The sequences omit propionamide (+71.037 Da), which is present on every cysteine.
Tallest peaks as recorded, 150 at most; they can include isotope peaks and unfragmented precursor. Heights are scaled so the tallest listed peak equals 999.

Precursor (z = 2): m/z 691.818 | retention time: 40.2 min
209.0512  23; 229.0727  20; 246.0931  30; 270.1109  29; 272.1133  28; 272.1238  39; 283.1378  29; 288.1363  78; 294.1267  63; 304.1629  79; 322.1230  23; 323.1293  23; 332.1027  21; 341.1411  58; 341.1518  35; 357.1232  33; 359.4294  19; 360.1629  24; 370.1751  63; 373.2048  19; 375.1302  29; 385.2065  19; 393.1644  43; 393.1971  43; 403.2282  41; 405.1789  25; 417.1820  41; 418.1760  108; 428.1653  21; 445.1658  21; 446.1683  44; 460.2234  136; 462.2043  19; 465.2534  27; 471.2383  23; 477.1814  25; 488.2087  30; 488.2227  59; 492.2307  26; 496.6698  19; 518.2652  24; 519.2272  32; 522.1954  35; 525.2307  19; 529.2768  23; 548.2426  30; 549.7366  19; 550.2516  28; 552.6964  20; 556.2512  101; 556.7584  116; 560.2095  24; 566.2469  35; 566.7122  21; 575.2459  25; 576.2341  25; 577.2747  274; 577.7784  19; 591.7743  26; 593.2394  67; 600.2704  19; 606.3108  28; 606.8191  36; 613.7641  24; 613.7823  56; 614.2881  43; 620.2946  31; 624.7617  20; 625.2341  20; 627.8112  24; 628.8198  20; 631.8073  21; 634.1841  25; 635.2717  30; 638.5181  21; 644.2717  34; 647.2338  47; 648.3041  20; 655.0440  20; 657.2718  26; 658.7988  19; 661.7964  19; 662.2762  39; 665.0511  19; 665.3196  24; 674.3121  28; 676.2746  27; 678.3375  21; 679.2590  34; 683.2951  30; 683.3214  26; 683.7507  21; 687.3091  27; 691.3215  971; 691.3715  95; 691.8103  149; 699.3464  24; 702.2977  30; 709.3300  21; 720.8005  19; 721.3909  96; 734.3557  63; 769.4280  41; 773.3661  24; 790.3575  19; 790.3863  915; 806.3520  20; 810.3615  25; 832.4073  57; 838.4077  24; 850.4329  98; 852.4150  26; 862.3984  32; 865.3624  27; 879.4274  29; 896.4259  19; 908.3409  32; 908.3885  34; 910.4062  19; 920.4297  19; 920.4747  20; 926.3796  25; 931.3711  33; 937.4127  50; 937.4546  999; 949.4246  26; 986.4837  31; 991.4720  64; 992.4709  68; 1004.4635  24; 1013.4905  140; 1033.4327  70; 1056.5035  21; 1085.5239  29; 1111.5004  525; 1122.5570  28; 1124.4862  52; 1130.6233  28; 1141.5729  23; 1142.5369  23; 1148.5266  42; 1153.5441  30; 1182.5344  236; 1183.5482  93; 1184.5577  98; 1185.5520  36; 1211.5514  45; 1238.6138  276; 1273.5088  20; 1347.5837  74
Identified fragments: 304.1629 (y2 +ER) | 403.2282 (y3 +V) | 577.2747 (y4 +C) | 790.3863 (y6 +VN) | 937.4546 (y7 +F) | 1111.5004 (y8 +C) | 556.2512 (y8++) | 1182.5344 (y9 +A) | 591.7743 (y9++) | 272.1238 (b3 +AEA) | 446.1683 (b4 +C) | 593.2394 (b5 +F) | 806.3520 (b7 +VN) | 773.3661 (y6-NH3) | 920.4297 (y7-NH3) | 460.2234 (y7-H2O++) | 428.1653 (b4-H2O) | 418.1760 (a4) | 683.2951 (prec-NH3++) | 691.8103 (prec++) | 294.1267 (int(CF-CO)) | 322.1230 (int(CF)) | 357.1232 (int(EAC-H2O)) | 375.1302 (int(EAC)) | 1183.5482 (y9 isotope) | 1184.5577 (y9 2nd isotope) | 1185.5520 (y9 3rd isotope)
Putative IDs:
  AEACFVNCVER - 0.99
PTMs: only the fixed ones; Share of listed intensity explained: 44%; Backbone bonds with an ion: 7 of 10; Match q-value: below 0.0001; From protein: Mitochondrial import inner membrane translocase subunit Tim8 A (TIMM8A, O60220); Residues whose order the peaks leave open: A1-E2, V6-N7, E10-R11

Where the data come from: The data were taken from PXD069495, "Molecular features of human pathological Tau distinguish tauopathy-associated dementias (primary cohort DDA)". Source species: Homo sapiens. Cortex homogenised, sarkosyl-insoluble fraction isolated by ultracentrifugation, FASP trypsin digestion with acrylamide alkylation, C18 desalting; nanoElute C18 90 min gradient on timsTOF Pro in DDA-PASEF mode. The sample: material: cerebral cortex; clinical group: chronic traumatic encephalopathy; extract: sarkosyl-insoluble fraction. enzyme=trypsin. Instrument = timsTOF Pro.